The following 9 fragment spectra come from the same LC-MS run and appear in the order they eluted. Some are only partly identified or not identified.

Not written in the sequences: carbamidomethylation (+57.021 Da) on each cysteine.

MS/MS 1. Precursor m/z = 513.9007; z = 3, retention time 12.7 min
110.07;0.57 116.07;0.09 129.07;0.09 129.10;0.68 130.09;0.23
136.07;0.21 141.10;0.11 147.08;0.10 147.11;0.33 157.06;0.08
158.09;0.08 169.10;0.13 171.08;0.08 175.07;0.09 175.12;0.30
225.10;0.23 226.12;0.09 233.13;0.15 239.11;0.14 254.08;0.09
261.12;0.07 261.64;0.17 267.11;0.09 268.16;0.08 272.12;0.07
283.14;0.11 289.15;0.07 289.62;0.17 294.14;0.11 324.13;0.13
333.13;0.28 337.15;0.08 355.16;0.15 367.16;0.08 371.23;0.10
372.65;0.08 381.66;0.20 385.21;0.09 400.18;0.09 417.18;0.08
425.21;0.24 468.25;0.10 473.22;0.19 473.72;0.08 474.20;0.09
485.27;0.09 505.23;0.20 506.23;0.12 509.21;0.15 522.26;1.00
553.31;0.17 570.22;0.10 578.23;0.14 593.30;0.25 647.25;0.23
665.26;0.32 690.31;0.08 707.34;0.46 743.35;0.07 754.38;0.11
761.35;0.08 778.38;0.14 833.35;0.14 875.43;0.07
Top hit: unassigned

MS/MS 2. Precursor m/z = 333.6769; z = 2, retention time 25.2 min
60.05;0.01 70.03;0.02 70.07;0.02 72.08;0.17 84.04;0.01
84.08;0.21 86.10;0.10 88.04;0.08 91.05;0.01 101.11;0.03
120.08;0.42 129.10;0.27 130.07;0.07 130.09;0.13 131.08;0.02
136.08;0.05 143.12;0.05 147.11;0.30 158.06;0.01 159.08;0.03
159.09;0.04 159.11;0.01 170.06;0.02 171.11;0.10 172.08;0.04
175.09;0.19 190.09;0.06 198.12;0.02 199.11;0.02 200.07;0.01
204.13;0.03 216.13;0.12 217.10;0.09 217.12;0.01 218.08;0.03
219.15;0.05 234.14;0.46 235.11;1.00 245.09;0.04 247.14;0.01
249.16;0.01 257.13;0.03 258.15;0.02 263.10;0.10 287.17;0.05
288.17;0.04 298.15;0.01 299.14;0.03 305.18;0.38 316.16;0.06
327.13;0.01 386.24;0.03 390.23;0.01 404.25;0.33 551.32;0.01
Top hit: none found

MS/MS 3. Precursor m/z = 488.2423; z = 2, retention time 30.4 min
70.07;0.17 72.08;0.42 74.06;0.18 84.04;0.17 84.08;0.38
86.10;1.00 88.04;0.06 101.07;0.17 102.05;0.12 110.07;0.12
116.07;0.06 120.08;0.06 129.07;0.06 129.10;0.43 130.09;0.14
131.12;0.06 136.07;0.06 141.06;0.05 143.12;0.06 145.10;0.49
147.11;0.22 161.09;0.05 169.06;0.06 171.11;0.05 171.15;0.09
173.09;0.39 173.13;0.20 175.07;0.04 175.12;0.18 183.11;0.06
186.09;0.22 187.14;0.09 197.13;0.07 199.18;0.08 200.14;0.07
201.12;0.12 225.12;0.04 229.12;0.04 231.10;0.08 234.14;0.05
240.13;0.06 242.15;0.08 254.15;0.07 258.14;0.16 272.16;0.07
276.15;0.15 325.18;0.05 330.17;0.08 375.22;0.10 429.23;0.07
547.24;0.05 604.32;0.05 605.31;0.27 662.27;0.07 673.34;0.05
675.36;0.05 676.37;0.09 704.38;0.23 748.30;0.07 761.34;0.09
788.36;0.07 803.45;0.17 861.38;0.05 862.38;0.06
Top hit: LTVDENER
Estimated confidence: moderate
Interpreted peaks: immonium V at 72.08; immonium T at 74.06; immonium E-18 at 84.04; immonium L/I at 86.10; immonium D at 88.04; immonium E at 102.05; y1 at 175.12; a2 at 187.14; b2-18 at 197.13; b4 at 429.23; y4 at 547.24; y5 at 662.27; y6 at 761.34; y7 at 862.38
Further peaks fit a co-eluting peptide: TAVVTEVEK/2 at m/z 488.27, with y1 at 147.11; b2 at 173.09; b3 at 272.16; y2 at 276.15; y3 at 375.22; y6 at 704.38; y7 at 803.45

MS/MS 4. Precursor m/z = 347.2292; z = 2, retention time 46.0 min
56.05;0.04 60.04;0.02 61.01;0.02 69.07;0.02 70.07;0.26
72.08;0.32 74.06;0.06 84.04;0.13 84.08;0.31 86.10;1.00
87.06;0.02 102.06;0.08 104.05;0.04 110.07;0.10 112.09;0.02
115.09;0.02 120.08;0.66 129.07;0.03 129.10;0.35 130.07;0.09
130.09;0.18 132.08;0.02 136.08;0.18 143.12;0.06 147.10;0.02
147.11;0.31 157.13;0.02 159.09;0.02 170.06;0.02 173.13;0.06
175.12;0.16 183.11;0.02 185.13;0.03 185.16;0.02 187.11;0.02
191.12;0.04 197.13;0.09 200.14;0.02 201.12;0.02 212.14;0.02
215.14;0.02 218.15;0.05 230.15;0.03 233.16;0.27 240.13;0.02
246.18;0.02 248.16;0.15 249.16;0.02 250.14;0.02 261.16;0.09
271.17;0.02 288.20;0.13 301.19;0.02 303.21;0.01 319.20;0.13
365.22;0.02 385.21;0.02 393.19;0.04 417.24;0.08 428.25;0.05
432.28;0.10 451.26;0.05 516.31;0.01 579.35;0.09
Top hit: unknown

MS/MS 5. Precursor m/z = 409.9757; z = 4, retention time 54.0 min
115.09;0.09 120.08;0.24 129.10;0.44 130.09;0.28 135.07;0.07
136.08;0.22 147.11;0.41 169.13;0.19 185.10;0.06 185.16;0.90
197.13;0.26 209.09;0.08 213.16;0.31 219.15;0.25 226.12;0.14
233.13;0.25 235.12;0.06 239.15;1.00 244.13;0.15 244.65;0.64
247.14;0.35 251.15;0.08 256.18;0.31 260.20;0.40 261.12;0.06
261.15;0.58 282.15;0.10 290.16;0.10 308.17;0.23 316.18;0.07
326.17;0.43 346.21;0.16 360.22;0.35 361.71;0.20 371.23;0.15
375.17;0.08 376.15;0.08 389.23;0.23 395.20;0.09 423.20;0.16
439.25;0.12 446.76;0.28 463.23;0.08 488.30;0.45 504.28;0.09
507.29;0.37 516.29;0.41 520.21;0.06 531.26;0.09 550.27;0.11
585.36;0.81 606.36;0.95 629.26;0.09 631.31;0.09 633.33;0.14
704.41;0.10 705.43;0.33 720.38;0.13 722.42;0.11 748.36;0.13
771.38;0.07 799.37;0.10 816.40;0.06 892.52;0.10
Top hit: unknown

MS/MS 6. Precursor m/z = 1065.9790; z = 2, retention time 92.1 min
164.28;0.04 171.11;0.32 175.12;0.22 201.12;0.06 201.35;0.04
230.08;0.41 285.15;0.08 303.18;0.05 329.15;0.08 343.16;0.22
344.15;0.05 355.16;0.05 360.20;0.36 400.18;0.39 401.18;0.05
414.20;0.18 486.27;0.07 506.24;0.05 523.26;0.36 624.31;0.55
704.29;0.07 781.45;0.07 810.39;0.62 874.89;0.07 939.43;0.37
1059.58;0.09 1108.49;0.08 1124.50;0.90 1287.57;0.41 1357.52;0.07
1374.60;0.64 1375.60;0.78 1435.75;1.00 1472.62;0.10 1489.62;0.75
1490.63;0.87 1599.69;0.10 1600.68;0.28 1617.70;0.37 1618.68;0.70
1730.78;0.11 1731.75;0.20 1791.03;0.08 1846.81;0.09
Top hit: no confident match
Some peaks fit a peptide that may have been co-isolated: AVNDLQDSYGQEWTYGQR/2 at m/z 1065.48, with b2 at 171.11; y1 at 175.12; b3 at 285.15; y2 at 303.18; y3 at 360.20; b4 at 400.18; y4 at 523.26; y5 at 624.31; y6 at 810.39; y7 at 939.43; y10 at 1287.57; y11 at 1374.60; y13 at 1617.70; y14 at 1730.78

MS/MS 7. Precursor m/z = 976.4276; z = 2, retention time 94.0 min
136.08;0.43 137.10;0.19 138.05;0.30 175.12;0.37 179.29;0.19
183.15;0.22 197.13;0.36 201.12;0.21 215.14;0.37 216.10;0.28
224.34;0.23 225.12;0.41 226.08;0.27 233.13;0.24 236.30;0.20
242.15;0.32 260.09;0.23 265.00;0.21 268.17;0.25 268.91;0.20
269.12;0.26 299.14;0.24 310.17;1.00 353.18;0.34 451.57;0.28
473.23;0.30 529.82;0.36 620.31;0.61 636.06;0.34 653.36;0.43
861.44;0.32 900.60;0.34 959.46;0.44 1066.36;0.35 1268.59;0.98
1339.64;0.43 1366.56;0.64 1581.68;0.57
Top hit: ELQNTCDDDLQFYYK
Estimated confidence: high
Explained intensity: 40%; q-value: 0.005; Protein match: asparagine--tRNA ligase (MEDL_65889, A0A8S3VAZ9)
Interpreted peaks: immonium Y at 136.08; a2 at 215.14; b2-18 at 225.12; y2 at 310.17; b3-18 at 353.18; y3 at 473.23; y4 at 620.31; y6 at 861.44; y7-17 at 959.46; y10 at 1366.56; y12 at 1581.68

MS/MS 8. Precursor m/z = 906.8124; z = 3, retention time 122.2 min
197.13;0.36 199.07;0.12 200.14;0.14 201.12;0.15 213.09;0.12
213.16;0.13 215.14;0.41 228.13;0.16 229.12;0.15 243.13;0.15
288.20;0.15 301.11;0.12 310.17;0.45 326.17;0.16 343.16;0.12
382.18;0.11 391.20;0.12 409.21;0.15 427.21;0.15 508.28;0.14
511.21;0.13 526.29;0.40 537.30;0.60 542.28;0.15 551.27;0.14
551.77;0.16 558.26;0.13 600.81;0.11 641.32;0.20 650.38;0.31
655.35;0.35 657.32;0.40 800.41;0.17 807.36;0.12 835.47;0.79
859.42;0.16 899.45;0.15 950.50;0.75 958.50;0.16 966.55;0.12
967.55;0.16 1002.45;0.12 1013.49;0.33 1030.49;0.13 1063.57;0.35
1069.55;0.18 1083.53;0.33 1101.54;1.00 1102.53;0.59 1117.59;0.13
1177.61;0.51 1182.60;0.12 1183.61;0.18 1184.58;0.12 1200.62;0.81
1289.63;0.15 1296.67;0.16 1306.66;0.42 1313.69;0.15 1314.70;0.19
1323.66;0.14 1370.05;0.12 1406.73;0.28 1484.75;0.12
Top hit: no peptide assigned

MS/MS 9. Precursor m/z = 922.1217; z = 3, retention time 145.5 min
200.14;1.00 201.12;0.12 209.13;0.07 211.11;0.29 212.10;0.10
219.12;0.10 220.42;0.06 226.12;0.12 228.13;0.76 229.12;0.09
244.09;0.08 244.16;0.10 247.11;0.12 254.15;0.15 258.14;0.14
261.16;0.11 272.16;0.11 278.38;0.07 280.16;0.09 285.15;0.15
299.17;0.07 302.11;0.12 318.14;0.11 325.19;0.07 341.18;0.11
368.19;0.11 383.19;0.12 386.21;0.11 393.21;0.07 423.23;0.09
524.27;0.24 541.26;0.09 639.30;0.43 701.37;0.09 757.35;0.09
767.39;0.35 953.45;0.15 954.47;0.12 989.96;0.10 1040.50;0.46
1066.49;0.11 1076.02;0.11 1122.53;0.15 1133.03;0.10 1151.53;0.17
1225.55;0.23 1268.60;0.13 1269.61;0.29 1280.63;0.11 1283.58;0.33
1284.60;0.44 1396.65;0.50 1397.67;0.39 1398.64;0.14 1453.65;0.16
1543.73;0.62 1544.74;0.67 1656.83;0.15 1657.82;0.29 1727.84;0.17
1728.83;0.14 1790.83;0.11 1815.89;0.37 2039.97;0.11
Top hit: not identified

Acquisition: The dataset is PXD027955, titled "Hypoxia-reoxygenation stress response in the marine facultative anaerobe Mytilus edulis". The sample was prepared from Mytilus edulis. Conditions of this sample: material: digestive gland mitochondria; extract: phosphoprotein enrichment; treatment: normoxic control. Peptides were generated by digestion with trypsin. Spectra were acquired on Q Exactive.